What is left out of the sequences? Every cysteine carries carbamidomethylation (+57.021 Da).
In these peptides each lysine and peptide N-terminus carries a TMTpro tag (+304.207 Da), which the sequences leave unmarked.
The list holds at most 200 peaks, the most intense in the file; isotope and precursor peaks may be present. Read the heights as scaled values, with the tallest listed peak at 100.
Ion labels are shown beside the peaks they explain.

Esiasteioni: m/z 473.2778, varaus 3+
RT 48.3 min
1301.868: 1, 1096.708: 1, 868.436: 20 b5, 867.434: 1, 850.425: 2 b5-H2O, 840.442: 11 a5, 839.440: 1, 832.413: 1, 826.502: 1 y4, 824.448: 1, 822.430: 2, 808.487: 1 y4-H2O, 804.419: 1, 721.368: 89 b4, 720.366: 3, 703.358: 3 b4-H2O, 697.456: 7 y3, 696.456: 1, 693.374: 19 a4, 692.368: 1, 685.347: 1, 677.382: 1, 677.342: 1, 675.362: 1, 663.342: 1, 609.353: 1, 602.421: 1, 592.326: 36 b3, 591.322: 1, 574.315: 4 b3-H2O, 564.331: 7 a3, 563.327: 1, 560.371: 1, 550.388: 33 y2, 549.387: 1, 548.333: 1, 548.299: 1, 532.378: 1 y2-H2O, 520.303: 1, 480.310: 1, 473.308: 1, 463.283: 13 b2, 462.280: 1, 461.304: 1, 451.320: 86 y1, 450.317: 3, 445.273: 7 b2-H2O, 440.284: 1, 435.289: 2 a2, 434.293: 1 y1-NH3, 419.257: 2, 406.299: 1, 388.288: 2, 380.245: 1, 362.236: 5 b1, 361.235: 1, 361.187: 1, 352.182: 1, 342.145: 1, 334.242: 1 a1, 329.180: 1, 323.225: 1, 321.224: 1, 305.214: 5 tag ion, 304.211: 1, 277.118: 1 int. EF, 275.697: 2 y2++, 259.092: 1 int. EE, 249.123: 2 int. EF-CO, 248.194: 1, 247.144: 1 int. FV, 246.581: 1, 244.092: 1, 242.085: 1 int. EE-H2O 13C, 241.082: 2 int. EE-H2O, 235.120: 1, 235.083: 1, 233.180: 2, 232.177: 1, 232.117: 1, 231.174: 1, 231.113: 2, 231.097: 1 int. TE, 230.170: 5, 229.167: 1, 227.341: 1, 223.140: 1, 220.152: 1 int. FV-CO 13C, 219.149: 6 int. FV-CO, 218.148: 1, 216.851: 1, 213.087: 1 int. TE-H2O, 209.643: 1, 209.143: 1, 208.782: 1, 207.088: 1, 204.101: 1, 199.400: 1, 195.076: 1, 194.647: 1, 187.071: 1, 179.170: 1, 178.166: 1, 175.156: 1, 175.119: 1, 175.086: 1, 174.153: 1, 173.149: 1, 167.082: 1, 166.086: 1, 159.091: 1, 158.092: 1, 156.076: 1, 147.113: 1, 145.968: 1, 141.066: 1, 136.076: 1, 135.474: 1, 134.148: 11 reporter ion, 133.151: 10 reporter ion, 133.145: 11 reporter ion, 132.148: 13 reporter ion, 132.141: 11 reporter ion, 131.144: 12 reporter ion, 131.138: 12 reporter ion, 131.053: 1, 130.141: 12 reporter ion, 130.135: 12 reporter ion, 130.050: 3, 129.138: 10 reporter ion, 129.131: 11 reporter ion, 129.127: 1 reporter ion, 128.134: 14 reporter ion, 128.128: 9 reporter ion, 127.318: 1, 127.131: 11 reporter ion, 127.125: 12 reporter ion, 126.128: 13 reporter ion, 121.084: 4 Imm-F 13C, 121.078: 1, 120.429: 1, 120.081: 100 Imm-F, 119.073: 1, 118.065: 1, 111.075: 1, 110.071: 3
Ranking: {"GTEEFVK": "99%"}
Calculated mass: 1416.8110 Da; Precursor error: +0.4 ppm; Cleavages seen: 6 of 6; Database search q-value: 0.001; Protein: Sodium channel regulatory subunit beta-1 (Scn1b, Q00954); Residues: 63-69; Taxon: Rattus norvegicus; Observed mass: 1416.812 Da

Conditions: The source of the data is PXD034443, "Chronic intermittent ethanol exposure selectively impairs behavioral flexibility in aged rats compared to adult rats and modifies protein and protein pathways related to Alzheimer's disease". Organism of origin: Rattus norvegicus. Sample conditions: material: hippocampus; time: young adult (8 weeks old at start); tmt mix: ethanol gavage and water gavage rats; fraction: 21. The protease here was trypsin. Recorded on Q Exactive HF.